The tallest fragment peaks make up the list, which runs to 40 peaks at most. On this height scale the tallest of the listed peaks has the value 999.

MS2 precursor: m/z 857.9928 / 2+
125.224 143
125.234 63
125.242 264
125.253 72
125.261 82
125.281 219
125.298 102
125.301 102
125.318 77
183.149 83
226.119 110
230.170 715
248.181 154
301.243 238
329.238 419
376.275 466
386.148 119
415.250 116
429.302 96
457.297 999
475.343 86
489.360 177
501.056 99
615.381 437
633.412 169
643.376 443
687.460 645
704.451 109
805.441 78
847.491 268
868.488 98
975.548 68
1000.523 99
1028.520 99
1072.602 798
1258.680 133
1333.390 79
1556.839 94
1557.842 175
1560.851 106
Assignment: [TMT6plex]-VQWPQC[Carbamidomethyl]PTLK[TMT6plex], probability 99%
PTMs: a TMT 6/10/11-plex tag on the N-terminus, carbamidomethylation on C6 and a TMT 6/10/11-plex tag on K10
Chemical formula: C73[13C]8H129N17[15N]2O19S
Theoretical neutral mass: 1713.9642 Da
Bond coverage: 8 of 9
Source protein: Cathepsin B (ctsba, A0A8C5CRL8)
Residues: 104-113
Species: Gadus morhua
Observed mass: 1713.971 Da
Labelled peaks: 226.119: internal PQ; 230.170: intact tag; 301.243: a1; 329.238: b1; 376.275: y1; 386.148: internal PQC[Carbamidomethyl]; 429.302: a2; 457.297: b2; 489.360: y2; 615.381: a3; 643.376: b3; 687.460: y4; 847.491: y5; 868.488: b5; 975.548: y6; 1000.523: a6; 1028.520: b6; 1072.602: y7; 1258.680: y8

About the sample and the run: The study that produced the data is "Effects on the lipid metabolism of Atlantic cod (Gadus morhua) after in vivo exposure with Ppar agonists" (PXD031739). Sample: Gadus morhua. Protease: trypsin. Instrument: Q Exactive; fragmentation: HCD.